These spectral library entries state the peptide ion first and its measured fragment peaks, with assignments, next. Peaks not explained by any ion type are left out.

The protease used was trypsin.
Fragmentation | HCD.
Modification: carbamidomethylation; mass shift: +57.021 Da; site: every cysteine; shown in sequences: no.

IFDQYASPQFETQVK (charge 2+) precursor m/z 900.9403
147.112	8	y1+
233.165	32	a2+
261.160	15	b2+
391.161	15	int(FDQ)
407.157	13	int(DQY)
475.284	14	y4+
751.401	15	y6+
825.375	10	b7+
976.507	100	y8+
1063.540	53	y9+
1134.580	50	y10+
1297.658	19	y11+
Confidence in the match: 99%